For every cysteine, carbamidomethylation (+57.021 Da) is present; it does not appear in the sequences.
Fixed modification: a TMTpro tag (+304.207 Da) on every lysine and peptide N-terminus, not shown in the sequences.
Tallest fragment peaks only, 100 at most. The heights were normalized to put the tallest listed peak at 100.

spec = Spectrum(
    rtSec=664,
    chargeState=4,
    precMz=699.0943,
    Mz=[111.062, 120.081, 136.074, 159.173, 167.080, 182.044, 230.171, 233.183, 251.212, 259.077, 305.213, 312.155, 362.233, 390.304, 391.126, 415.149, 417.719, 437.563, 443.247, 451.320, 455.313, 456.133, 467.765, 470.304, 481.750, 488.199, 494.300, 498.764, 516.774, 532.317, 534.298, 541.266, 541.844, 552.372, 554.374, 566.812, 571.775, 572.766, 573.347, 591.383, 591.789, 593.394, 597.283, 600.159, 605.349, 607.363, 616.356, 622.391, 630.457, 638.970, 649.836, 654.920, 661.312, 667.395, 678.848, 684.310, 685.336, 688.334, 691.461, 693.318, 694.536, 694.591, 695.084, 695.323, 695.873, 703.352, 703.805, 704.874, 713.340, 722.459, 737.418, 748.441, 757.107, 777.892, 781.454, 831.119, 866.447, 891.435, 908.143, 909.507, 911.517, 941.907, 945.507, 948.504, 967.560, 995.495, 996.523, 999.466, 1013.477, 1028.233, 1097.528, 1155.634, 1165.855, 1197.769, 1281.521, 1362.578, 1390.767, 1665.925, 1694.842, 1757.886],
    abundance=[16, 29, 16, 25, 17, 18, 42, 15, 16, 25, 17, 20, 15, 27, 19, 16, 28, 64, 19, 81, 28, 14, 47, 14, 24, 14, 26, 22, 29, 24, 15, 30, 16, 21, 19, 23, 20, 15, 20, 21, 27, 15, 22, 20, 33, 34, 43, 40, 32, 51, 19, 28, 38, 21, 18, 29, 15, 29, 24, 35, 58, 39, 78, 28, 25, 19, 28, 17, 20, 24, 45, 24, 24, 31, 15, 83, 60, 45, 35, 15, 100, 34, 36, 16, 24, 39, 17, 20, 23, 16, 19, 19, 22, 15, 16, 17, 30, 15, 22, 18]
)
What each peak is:
451.320 → y1 +K
552.372 → y2 +T
667.395 → y3 +D
541.266 → y7^2
591.789 → y8^2 +T
704.874 → y10^2 +IL
362.233 → b1 +G
622.391 → b3 +LF
737.418 → b4 +D
866.447 → b5 +E
995.495 → b6 +E
948.504 → y6-18
695.873 → y10-18^2
891.435 → y13-17^2
1694.842 → b12-18
694.591 → prec-18^4
391.126 → internal EM[Oxidation]N
443.247 → internal ILTD
120.081 → Imm-F
305.213 → whole tag
Best hit: GLFDEEM[Oxidation]NEILTDPSDDTK 99%
Modified residues: oxidation on M7; Molecular formula: C107[13C]14H191N23[15N]4O45S; Mass error: -2.8 ppm; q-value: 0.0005; From protein: Plectin (PLEC, Q15149); Protein positions: 4207-4225; Protein's organism: Homo sapiens; Observed mass: 2792.348 Da

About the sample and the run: Sample source (organism): Homo sapiens. Conditions of this sample: run type: fraction series; material: spinal cord tissue; extract: high-pH reversed-phase peptide fraction; fraction: 49. Peptides were produced with trypsin as the protease. MS2 spectra: HCD, acquired on Orbitrap Astral.